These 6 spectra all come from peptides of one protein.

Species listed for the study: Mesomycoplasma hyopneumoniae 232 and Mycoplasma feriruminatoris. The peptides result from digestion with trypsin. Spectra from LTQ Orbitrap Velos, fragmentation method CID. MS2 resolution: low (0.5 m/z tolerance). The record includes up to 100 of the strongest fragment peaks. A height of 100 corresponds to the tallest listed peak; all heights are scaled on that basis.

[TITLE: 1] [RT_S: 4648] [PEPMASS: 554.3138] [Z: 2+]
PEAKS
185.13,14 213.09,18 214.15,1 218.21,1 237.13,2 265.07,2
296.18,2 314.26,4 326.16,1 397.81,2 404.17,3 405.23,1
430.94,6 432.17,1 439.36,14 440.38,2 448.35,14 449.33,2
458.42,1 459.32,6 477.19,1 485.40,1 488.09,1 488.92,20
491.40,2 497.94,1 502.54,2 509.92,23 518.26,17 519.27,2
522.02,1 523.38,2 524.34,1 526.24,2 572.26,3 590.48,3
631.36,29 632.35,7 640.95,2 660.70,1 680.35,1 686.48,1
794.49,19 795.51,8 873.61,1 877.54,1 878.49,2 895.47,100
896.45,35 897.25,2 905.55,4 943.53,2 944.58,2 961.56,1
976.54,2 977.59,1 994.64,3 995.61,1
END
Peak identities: y3 +WAK (404.17), y4 +N (518.26), y5 +L (631.36), y6 +Y (794.49), y7 +T (895.47), y7^2+ (448.35), y8 +V (994.64), b2 +LV (213.09), b3 +T (314.26), b5 +YL (590.48), y7-H2O^2+ (439.36), y8-H2O^2+ (488.92), b4-H2O (459.32), b5-H2O (572.26), b8-NH3 (944.58), a2 (185.13), y3 M+1 (405.23), y4 M+1 (519.27), y5 M+1 (632.35), y6 M+1 (795.51), y7 M+1 (896.45), y8 M+1 (995.61)
What it could be:
- LVTYLNWAK: 99%

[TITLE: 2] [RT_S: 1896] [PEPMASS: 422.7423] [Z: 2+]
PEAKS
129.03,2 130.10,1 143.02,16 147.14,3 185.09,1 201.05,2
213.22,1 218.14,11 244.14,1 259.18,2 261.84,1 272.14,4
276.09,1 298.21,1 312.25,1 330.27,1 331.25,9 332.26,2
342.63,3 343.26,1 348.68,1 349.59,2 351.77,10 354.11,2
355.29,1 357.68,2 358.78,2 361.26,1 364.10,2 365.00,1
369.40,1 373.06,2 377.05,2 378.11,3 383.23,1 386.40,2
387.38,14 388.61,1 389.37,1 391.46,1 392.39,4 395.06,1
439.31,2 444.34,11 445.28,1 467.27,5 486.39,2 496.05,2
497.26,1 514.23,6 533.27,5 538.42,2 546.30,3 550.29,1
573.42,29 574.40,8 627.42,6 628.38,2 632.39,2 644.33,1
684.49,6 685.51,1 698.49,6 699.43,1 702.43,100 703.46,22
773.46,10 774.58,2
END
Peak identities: y1 +K (147.14), y2 +A (218.14), y3 +I (331.25), y4 +I (444.34), y5 +E (573.42), y6 +E (702.43), y6^2+ (351.77), y7 +A (773.46), y7^2+ (387.38), b2 +AA (143.02), b3 +E (272.14), b5 +EI (514.23), b6 +I (627.42), b7 +A (698.49), y6-H2O (684.49), y4 M+1 (445.28), y5 M+1 (574.40), b6 M+1 (628.38), y6-H2O M+1 (685.51), b7 M+1 (699.43), y6 M+1 (703.46), y7 M+1 (774.58)
What it could be:
- AAEEIIAK: 99%

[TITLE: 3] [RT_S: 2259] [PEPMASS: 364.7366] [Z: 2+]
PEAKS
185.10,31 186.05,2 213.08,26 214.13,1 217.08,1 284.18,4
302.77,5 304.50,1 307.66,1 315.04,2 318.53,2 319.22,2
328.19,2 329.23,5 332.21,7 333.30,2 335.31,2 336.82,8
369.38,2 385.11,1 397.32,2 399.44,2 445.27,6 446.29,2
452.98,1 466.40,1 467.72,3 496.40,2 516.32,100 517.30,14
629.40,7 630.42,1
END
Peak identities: y4 (332.21), y5 +L (445.27), y6 +A (516.32), y7 +L (629.40), b2 +VL (213.08), b3 +A (284.18), a2 (185.10), y5 M+1 (446.29), y6 M+1 (517.30), y7 M+1 (630.42)
What it could be:
- VLALGGAK: 98%

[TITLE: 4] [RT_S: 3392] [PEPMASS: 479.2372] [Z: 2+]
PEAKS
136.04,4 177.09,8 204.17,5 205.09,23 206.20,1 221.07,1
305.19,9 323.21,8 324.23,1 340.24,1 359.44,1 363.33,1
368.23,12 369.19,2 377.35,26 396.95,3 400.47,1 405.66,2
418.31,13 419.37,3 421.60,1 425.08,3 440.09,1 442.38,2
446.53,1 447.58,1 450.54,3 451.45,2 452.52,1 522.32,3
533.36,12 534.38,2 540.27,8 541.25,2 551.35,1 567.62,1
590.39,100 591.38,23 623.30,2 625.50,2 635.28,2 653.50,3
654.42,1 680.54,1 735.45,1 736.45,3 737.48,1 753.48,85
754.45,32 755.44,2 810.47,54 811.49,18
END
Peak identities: y2 +GK (204.17), y3 +T (305.19), y4 +I (418.31), y5 +D (533.36), y6 +G (590.39), y7 +Y (753.48), y7^2+ (377.35), y8 +G (810.47), b2 +FG (205.09), b3 +Y (368.23), b5 +GD (540.27), b6 +I (653.50), y8-H2O^2+ (396.95), b5-H2O (522.32), a2 (177.09), imm. Y (136.04), b3 M+1 (369.19), y4 M+1 (419.37), y5 M+1 (534.38), b5 M+1 (541.25), y6 M+1 (591.38), b6 M+1 (654.42)
What it could be:
- FGYGDITGK: 99%

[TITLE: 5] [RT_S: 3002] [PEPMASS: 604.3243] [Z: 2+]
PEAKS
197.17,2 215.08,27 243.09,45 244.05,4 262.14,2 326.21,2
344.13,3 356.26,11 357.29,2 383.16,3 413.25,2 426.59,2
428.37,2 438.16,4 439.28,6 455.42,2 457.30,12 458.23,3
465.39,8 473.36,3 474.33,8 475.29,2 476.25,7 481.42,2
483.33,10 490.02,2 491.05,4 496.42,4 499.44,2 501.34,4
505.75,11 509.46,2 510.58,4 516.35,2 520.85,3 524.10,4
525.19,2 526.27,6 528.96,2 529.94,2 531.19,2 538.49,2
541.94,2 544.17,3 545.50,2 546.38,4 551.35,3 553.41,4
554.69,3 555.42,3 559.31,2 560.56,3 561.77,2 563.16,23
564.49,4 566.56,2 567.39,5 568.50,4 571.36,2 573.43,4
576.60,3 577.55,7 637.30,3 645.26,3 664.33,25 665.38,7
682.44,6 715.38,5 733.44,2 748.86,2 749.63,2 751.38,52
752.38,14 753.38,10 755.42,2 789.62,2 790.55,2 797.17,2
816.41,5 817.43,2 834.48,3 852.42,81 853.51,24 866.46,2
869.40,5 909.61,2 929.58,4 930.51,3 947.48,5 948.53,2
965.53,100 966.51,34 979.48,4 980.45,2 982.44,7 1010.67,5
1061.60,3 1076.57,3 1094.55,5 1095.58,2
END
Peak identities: y2 +DK (262.14), y4 +TL (476.25), y5 +S (563.16), y6 +T (664.33), y7 +S (751.38), y8 +T (852.42), y9 +I (965.53), y9^2+ (483.33), y10 +E (1094.55), b2 +LE (243.09), b3 +I (356.26), b4 +T (457.30), b6 +ST (645.26), b10 (1061.60), y7-H2O (733.44), y8-H2O (834.48), y9-H2O (947.48), y9-H2O^2+ (474.33), y10-H2O (1076.57), b4-H2O (439.28), b5-H2O (526.27), a2 (215.08), y6 M+1 (665.38), y7 M+1 (752.38), y8 M+1 (853.51), y9 M+1 (966.51), y10 M+1 (1095.58)
What it could be:
- LEITSTSTLDK: 99%

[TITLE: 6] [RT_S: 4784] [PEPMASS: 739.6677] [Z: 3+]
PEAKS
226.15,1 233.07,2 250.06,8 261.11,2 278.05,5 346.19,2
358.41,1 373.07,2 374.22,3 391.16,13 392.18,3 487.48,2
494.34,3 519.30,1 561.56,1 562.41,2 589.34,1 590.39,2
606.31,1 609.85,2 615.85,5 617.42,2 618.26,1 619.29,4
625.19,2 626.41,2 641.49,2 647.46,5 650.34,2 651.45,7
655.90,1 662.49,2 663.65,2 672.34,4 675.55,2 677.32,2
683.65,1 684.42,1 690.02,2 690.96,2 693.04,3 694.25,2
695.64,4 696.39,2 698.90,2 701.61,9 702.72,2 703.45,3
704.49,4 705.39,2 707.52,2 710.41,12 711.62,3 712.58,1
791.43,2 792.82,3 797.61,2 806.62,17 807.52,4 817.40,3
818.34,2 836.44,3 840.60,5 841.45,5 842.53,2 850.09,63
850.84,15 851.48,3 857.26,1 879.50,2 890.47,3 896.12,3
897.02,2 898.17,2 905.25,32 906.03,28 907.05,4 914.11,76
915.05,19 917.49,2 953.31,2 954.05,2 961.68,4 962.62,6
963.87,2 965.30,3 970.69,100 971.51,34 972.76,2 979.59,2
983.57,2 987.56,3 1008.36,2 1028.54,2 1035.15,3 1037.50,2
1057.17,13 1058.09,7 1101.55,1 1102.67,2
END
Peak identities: y6 (703.45), y11^2+ (651.45), y13^2+ +FY (806.62), y14^2+ +S (850.09), y15^2+ +Q (914.11), y16^2+ +I (970.69), y17^3+ +Y (701.61), b2 +NY (278.05), b3 +I (391.16), b3-NH3 (374.22), a2 (250.06), b3 M+1 (392.18)
What it could be:
- NYIQSFYANEFHSEENPK: 99%

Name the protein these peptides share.
methylmalonate-semialdehyde dehydrogenase (CoA acylating) (mmsA, Q601P8, Mesomycoplasma hyopneumoniae).

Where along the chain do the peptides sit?
NYIQSFYANEFHSEENPK (6-23), LEITSTSTLDK (39-49), VLALGGAK (247-254), LVTYLNWAK (328-336), AAEEIIAK (419-426), FGYGDITGK (455-463).

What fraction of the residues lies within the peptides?
The peptides cover 63 of the 489 residues, i.e. 13%.